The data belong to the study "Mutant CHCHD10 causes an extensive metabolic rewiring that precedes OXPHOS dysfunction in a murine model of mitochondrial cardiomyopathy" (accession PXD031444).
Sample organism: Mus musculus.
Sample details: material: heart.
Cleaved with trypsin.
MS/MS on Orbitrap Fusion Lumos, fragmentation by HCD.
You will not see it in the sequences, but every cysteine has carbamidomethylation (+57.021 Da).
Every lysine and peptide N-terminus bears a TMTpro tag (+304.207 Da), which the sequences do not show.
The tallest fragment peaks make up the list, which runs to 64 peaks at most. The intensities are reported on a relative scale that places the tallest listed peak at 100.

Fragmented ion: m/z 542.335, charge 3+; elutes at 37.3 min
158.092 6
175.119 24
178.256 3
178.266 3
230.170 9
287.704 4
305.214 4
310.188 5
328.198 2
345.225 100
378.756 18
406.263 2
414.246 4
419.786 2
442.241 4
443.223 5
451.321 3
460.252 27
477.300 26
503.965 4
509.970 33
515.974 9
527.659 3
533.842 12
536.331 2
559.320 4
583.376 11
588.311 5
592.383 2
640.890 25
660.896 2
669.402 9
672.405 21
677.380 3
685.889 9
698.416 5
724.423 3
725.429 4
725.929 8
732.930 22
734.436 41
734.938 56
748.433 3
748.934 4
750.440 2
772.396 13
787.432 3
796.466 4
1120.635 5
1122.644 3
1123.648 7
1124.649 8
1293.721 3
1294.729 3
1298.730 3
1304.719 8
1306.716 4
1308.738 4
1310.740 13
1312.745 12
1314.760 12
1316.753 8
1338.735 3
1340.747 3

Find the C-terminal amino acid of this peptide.
R (arginine).

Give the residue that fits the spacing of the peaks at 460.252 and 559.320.
The gap comes to 99.068. The residue that fits is valine (V), residue mass 99.068.

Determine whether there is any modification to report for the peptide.
Yes, report deamidation on N6.

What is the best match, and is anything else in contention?
TKDIVN[Deamidated]GLR (99%)

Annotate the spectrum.
y(3) at 345.23; y(4) at 460.25; b(3)++ at 477.30; b(6)++ at 640.89; y(1) at 175.12; y(6) at 672.41; b(4)++ at 533.84; b(5)++ at 583.38; b(7)++ at 669.40; y(1)-NH3 at 158.09; y(4)-NH3 at 443.22; cleaved tag at 305.21; y(4)-H2O at 442.24; y(5) at 559.32; y(7) at 787.43; precursor-H2O+++ at 536.33; y(3)-NH3 at 328.20; b(1) at 406.26; b(2)++ at 419.79

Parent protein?
F-actin-capping protein subunit beta (Capzb, P47757), residues 236 to 244.

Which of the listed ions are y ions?
y1, y3, y4, y5, y6 and y7.